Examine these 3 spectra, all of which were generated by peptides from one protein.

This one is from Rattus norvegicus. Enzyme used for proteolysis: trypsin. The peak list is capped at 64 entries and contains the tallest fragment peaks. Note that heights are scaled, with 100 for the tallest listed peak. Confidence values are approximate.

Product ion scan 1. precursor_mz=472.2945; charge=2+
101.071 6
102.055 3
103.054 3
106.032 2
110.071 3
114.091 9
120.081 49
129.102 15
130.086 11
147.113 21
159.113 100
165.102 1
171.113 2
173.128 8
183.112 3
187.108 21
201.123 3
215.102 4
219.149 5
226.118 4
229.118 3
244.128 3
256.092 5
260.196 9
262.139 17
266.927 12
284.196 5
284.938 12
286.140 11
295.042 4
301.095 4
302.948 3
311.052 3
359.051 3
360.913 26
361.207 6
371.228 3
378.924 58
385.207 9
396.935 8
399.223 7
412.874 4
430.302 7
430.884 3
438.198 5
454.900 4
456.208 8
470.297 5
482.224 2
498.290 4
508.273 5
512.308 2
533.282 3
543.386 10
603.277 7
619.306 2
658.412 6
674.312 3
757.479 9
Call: SVVDIGLIK 99%
Peak labels:
101.071 6 ?
102.055 3 ?
103.054 3 ?
106.032 2 ?
110.071 3 ?
114.091 9 ?
120.081 49 ?
129.102 15 y1-H2O
130.086 11 y1-NH3
147.113 21 y1
159.113 100 a2
165.102 1 ?
171.113 2 ?
173.128 8 ?
183.112 3 ?
187.108 21 b2
201.123 3 ?
215.102 4 ?
219.149 5 ?
226.118 4 ?
229.118 3 ?
244.128 3 ?
256.092 5 ?
260.196 9 y2
262.139 17 ?
266.927 12 ?
284.196 5 int IGL
284.938 12 ?
286.140 11 int DIG
295.042 4 ?
301.095 4 ?
302.948 3 ?
311.052 3 ?
359.051 3 ?
360.913 26 ?
361.207 6 ?
371.228 3 ?
378.924 58 ?
385.207 9 int VDIG
396.935 8 ?
399.223 7 int DIGL
412.874 4 ?
430.302 7 y4
430.884 3 ?
438.198 5 ?
454.900 4 ?
456.208 8 ?
470.297 5 ?
482.224 2 ?
498.290 4 ?
508.273 5 ?
512.308 2 ?
533.282 3 ?
543.386 10 y5
603.277 7 ?
619.306 2 ?
658.412 6 y6
674.312 3 ?
757.479 9 y7

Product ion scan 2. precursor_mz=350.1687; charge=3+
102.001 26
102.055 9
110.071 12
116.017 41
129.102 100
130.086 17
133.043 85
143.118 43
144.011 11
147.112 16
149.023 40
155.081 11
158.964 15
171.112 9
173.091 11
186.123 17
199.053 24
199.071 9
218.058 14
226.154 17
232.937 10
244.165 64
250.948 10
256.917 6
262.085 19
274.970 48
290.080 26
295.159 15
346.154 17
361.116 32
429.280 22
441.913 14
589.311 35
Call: C[Carbamidomethyl]EAVC[Carbamidomethyl]GKPK 99%
Peak labels:
102.001 26 ?
102.055 9 Imm-E
110.071 12 ?
116.017 41 ?
129.102 100 y1-H2O
130.086 17 y1-NH3
133.043 85 a1
143.118 43 ?
144.011 11 ?
147.112 16 y1
149.023 40 ?
155.081 11 ?
158.964 15 ?
171.112 9 ?
173.091 11 ?
186.123 17 ?
199.053 24 ?
199.071 9 ?
218.058 14 ?
226.154 17 y2-H2O
232.937 10 ?
244.165 64 y2
250.948 10 ?
256.917 6 ?
262.085 19 a2
274.970 48 ?
290.080 26 b2
295.159 15 y5++
346.154 17 int C[Carbamidomethyl]GK
361.116 32 b3
429.280 22 y4
441.913 14 ?
589.311 35 y5

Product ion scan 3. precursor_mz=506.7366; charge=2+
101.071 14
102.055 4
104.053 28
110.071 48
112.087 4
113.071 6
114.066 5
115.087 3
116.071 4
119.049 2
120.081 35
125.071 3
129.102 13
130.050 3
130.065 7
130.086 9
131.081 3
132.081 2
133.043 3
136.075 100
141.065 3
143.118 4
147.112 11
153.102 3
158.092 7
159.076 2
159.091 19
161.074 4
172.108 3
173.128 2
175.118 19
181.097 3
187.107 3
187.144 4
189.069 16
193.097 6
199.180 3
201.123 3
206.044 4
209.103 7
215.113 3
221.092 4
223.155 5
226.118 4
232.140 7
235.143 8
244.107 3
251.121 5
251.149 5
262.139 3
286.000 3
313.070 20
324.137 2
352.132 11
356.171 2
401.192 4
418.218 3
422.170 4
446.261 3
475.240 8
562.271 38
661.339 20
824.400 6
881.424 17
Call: MGYVSGWGR 99%
Peak labels:
101.071 14 ?
102.055 4 ?
104.053 28 Imm-M
110.071 48 ?
112.087 4 Imm-R-NH3
113.071 6 ?
114.066 5 ?
115.087 3 ?
116.071 4 ?
119.049 2 ?
120.081 35 ?
125.071 3 ?
129.102 13 ?
130.050 3 ?
130.065 7 ?
130.086 9 ?
131.081 3 ?
132.081 2 ?
133.043 3 ?
136.075 100 Imm-Y
141.065 3 ?
143.118 4 ?
147.112 11 ?
153.102 3 ?
158.092 7 y1-NH3
159.076 2 ?
159.091 19 Imm-W
161.074 4 a2
172.108 3 ?
173.128 2 ?
175.118 19 y1
181.097 3 ?
187.107 3 int VS
187.144 4 ?
189.069 16 b2
193.097 6 int GY-CO
199.180 3 ?
201.123 3 ?
206.044 4 ?
209.103 7 ?
215.113 3 y2-NH3
221.092 4 int GY
223.155 5 ?
226.118 4 ?
232.140 7 y2
235.143 8 ?
244.107 3 int GW
251.121 5 ?
251.149 5 ?
262.139 3 ?
286.000 3 ?
313.070 20 ?
324.137 2 a3
352.132 11 b3
356.171 2 ?
401.192 4 y3-NH3
418.218 3 y3
422.170 4 ?
446.261 3 ?
475.240 8 y4
562.271 38 y5
661.339 20 y6
824.400 6 y7
881.424 17 y8

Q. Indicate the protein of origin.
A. Haptoglobin (Hp, P06866).

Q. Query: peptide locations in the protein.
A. CEAVCGKPK (86-94), SVVDIGLIK (184-192), MGYVSGWGR (219-227).

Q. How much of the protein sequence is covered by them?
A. 27/347 residues (8%).